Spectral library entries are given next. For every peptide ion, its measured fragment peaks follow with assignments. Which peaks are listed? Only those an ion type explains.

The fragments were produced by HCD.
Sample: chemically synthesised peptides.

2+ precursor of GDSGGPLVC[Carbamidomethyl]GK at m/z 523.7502
127.087 3 internal GP-CO
129.102 6 y1-H2O
130.086 2 y1-NH3
145.061 22 a2
147.113 7 y1
155.082 5 internal GP
173.056 27 b2
175.072 2 internal DS-CO
183.149 5 internal PL-CO
184.072 7 internal SGG-H2O
185.056 2 internal DS-H2O
185.165 5 internal LV-CO
186.124 3 y2-H2O
202.082 8 internal SGG
203.066 4 internal DS
204.134 25 y2
211.144 6 internal PL
212.103 2 internal GGP
213.160 2 internal LV
218.060 2 internal C[Carbamidomethyl]G
232.092 2 a3
242.077 11 b3-H2O
260.086 9 b3
268.166 5 internal GPL
299.099 14 b4-H2O
310.213 4 internal PLV
317.107 4 b4
325.187 4 internal GGPL
337.189 73 y6++
346.156 5 y3-H2O
347.137 4 y3-NH3
356.120 13 b5-H2O
364.165 100 y3
365.699 20 y7++
374.131 10 b5
394.210 5 y8++
428.721 8 y9-H2O++
437.727 5 y9++
453.172 2 b6-H2O
463.234 54 y4
470.244 4 internal PLVC[Carbamidomethyl]
486.234 3 y10-H2O++
514.745 5 parent-H2O++
527.264 3 internal PLVC[Carbamidomethyl]G
566.258 6 b7-H2O
576.318 20 y5
665.325 2 b8-H2O
673.371 77 y6
683.338 2 b8
730.392 41 y7
787.414 38 y8
874.446 20 y9
ID confidence: 99%

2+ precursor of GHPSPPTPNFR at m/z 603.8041
110.071 7 imm(H)
157.097 7 internal PS-CO
158.092 1 y1-NH3
167.093 40 a2
171.113 1 internal PT-CO
175.119 7 y1
185.092 6 internal PS
195.088 100 b2
199.107 3 internal PT
212.103 2 internal PN
235.118 2 internal HP
274.129 3 b3-H2O
278.150 1 internal PPT-H2O
292.138 3 b3
296.160 4 internal PPT
322.187 1 y2
359.171 2 internal PNF
361.159 2 b4-H2O
366.195 7 y6++
379.171 3 b4
405.717 2 y7-H2O++
414.721 40 y7++
419.204 2 y3-NH3
480.245 1 internal PSPPT
507.259 2 internal PPTPN
516.256 7 y4-NH3
533.283 14 y4
634.330 4 y5
654.326 1 internal PPTPNF
713.368 2 y6-H2O
714.356 2 y6-NH3
731.383 28 y6
811.410 12 y7-NH3
828.436 32 y7
897.460 2 y8-H2O
915.470 13 y8
994.510 5 y9-H2O
995.501 4 y9-NH3
1012.521 68 y9
ID confidence: 99%

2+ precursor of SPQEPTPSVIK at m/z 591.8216
129.102 6 y1-H2O
130.086 5 y1-NH3
147.113 12 y1
157.097 29 a2
167.081 4 b2-H2O
171.113 2 internal PT-CO
185.092 22 b2
198.124 3 internal PQ-CO
199.108 3 internal PT
226.118 17 internal PQ
230.113 5 internal QE-CO
240.098 3 internal QE-H2O
242.185 2 y2-H2O
258.108 11 internal QE
260.197 13 y2
266.150 4 internal PSV-H2O
284.160 6 internal PSV
295.140 10 b3-H2O
296.125 2 b3-NH3
313.150 15 b3
355.161 16 internal PQE
359.265 3 y3
371.229 10 y7++
383.192 3 internal PTPS
397.245 5 internal PSVI
414.198 8 a4
424.182 5 b4-H2O
425.167 3 b4-NH3
442.193 28 b4
446.298 2 y4
482.261 9 internal PTPSV
490.774 13 y9-H2O++
499.778 1 y9++
525.338 2 y5-H2O
539.794 8 y10-NH3++
543.350 42 y5
548.306 27 y10++
582.818 2 parent-H2O++
595.347 7 internal PTPSVI
622.283 1 b6-H2O
640.292 2 b6
644.397 6 y6
723.440 9 y7-H2O
741.450 100 y7
806.367 3 b8-H2O
824.372 2 b8
852.482 17 y8-H2O
870.493 23 y8
905.436 2 b9-H2O
906.428 1 b9-NH3
923.446 4 b9
980.542 4 y9-H2O
981.526 17 y9-NH3
998.552 13 y9
ID confidence: 99%

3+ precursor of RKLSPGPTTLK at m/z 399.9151
112.087 10 imm(R-NH3)
127.086 12 internal PG-CO
129.102 90 y1-H2O
130.086 61 y1-NH3
147.113 60 y1
155.081 22 internal PG
157.096 7 internal SP-CO
171.112 13 internal PT-CO
181.097 8 internal PT-H2O
185.091 10 internal SP
190.642 44 b3-H2O++
199.107 10 internal PT
242.187 7 y2-H2O
243.163 10 b4++
260.197 16 y2
268.175 10 b2-NH3
280.175 38 y5++
282.145 22 internal PTT-H2O
282.685 14 b5-H2O++
285.203 19 b2
291.689 17 b5++
300.154 15 internal PTT
311.196 11 b6-H2O++
320.201 25 b6++
339.166 8 internal SPGP
353.182 7 internal PGPT
357.214 44 y7++
361.244 24 y3
370.292 21 a3
380.277 8 b3-H2O
398.288 17 b3
410.245 26 b8-H2O++
419.251 11 b8++
444.278 7 y4-H2O
457.324 40 a4
460.769 26 b9-H2O++
462.293 22 y4
467.309 50 b4-H2O
469.774 11 b9++
485.319 72 b4
559.345 70 y5
598.356 7 y6-H2O
611.399 11 a6
616.366 100 y6
639.394 44 b6
695.415 8 y7-H2O
713.418 49 y7
ID confidence: 99%

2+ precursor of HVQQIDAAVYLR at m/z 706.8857
110.071 31 imm(H)
136.075 1 imm(Y)
175.119 8 y1
209.140 77 a2
228.134 3 internal VQ
237.134 87 b2
257.124 1 internal QQ
271.177 2 y2-NH3
288.204 2 y2
347.182 24 b3-H2O
356.193 2 internal VQQ
365.193 8 b3
434.239 3 y3-NH3
451.266 6 y3
465.256 2 a4
493.251 10 b4
515.791 1 y9-H2O++
550.336 4 y4
578.338 3 a5
579.817 5 y10-H2O++
588.824 1 y10++
606.336 8 b5
621.371 5 y5
638.359 2 y11++
692.409 26 y6
697.882 7 parent-H2O++
698.375 14 parent-NH3++
721.364 8 b6
792.398 2 b7
807.435 24 y7
863.439 3 b8
920.520 19 y8
962.510 5 b9
1030.566 2 y9-H2O
1031.553 3 y9-NH3
1048.578 29 y9
1125.570 3 b10
1158.627 8 y10-H2O
1159.615 19 y10-NH3
1176.636 100 y10
1238.648 1 b11
1275.706 21 y11
ID confidence: 99%

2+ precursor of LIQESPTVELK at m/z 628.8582
101.071 15 imm(Q)
129.102 11 y1-H2O
130.086 8 y1-NH3
147.113 18 y1
167.081 2 internal SP-H2O
171.113 5 internal PT-CO
181.097 8 internal PT-H2O
185.092 3 internal SP
199.108 9 internal PT
199.180 100 a2
201.122 4 internal TV
227.175 18 b2
229.119 5 internal VE
230.113 9 internal QE-CO
240.098 7 internal QE-H2O
242.150 9 internal IQ
242.187 4 y2-H2O
258.109 15 internal QE
260.197 25 y2
268.129 6 internal SPT-H2O
280.165 10 internal PTV-H2O
286.139 4 internal SPT
298.176 7 internal PTV
312.154 2 internal TVE-H2O
327.130 7 internal QES-H2O
330.164 5 internal TVE
342.201 3 internal VEL
343.708 15 y6++
345.140 9 internal QES
355.233 5 b3
371.230 21 y3-H2O
385.208 3 internal SPTV
387.226 3 y7++
389.239 18 y3
427.219 28 internal PTVE
488.307 15 y4
506.769 23 y9-H2O++
540.304 9 internal PTVEL
571.344 2 y5-H2O
589.356 11 y5
668.397 4 y6-H2O
686.409 43 y6
755.428 3 y7-H2O
773.441 29 y7
884.470 8 y8-H2O
902.481 21 y8
1012.527 8 y9-H2O
1013.515 22 y9-NH3
1030.545 11 y9
ID confidence: 99%